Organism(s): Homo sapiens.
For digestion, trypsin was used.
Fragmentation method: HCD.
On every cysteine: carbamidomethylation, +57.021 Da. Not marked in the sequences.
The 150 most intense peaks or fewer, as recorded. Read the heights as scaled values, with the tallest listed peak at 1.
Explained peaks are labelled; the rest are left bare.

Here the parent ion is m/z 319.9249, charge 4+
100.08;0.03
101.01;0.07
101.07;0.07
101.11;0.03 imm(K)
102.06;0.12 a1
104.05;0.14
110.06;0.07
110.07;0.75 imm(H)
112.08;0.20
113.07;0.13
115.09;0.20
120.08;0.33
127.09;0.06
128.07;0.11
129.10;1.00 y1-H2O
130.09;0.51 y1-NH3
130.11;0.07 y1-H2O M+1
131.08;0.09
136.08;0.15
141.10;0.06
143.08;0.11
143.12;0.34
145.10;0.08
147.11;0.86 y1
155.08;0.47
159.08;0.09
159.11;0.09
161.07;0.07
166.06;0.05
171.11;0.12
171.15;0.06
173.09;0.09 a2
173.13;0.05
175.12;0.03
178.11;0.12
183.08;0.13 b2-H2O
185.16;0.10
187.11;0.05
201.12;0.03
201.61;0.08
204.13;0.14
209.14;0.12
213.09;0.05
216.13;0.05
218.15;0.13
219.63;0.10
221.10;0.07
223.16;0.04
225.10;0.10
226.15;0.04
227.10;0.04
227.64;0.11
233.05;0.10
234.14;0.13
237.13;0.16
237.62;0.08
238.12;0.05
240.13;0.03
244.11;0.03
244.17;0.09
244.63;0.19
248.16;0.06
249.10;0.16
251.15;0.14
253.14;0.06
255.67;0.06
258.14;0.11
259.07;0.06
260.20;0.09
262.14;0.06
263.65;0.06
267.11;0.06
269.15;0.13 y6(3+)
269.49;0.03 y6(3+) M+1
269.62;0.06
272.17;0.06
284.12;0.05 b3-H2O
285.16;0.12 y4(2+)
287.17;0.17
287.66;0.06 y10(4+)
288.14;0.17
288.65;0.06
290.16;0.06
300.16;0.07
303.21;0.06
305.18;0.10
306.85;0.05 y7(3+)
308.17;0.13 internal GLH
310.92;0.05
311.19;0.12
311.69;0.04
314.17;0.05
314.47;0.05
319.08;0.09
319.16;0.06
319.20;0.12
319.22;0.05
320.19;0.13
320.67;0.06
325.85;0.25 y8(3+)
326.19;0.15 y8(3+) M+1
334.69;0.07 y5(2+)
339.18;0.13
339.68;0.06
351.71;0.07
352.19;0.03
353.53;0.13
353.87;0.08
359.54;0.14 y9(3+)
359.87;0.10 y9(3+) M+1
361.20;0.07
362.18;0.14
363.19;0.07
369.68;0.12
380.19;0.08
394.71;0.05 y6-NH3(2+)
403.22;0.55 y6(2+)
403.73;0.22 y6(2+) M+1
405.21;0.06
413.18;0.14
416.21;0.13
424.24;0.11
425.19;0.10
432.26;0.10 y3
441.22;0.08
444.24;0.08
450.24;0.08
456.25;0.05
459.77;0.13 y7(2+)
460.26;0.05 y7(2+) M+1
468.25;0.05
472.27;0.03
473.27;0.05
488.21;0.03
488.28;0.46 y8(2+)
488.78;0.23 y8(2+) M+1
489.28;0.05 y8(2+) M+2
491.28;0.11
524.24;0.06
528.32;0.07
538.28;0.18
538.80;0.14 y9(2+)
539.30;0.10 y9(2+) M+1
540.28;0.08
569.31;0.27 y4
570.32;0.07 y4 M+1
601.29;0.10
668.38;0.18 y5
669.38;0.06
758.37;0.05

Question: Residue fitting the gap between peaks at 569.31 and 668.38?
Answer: The peaks are 99.07 apart, matching valine (V) with residue mass 99.07.

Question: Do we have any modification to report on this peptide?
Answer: No, there is none to report.

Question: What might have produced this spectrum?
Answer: EATGLHVHERK (99%)